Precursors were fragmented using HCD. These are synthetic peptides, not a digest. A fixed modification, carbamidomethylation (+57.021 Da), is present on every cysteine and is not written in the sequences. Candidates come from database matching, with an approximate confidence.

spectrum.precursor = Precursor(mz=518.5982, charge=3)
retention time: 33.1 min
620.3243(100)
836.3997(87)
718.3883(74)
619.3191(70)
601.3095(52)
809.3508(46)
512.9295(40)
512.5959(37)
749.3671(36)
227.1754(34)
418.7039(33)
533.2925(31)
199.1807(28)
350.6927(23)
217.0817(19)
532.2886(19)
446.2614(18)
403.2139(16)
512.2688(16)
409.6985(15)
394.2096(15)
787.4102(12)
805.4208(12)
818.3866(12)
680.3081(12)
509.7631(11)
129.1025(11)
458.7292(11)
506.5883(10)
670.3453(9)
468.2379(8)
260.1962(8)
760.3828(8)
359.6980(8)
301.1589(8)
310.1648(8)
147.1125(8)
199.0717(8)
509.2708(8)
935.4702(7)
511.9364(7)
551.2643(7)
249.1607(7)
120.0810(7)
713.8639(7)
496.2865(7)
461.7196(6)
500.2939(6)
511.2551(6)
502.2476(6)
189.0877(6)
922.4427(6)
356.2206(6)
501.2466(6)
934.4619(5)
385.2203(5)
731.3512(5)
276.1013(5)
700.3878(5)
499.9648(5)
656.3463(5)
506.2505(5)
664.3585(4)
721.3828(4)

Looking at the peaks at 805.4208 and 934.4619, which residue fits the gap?
Taking the difference yields 129.0411, in agreement with glutamate (E), residue mass 129.0426.

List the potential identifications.
RDLFSVSESSGEIK [almost certain]

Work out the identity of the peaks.
| m/z | ion |
|---|---|
| 120.0810 | imm F |
| 129.1025 | y1-18 |
| 147.1125 | y1 |
| 189.0877 | internal SE-28 |
| 199.0717 | internal SE-18 |
| 217.0817 | internal SE |
| 260.1962 | y2 |
| 301.1589 | b5-18^2 |
| 310.1648 | b5^2 |
| 350.6927 | b6-18^2 |
| 359.6980 | b6^2 |
| 385.2203 | b3 |
| 394.2096 | b7-18^2 |
| 403.2139 | b7^2 |
| 409.6985 | y8-18^2 |
| 418.7039 | y8^2 |
| 446.2614 | y4 |
| 458.7292 | b8-18^2 |
| 468.2379 | y9^2 |
| 502.2476 | b9-18^2 |
| 511.2551 | b9^2 |
| 512.5959 | precursor-18^3 |
| 512.9295 | precursor-18^3 13C |
| 532.2886 | b4 |
| 533.2925 | y5 |
| 601.3095 | b5-18 |
| 619.3191 | b5 |
| 620.3243 | y6 |
| 718.3883 | b6 |
| 731.3512 | y7-18 |
| 749.3671 | y7 |
| 787.4102 | b7-18 |
| 805.4208 | b7 |
| 818.3866 | y8-18 |
| 836.3997 | y8 |
| 934.4619 | b8 |
| 935.4702 | y9 |

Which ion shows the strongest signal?
m/z 620.3243 is y6: the last 6 residues (SSGEIK), charge 1+.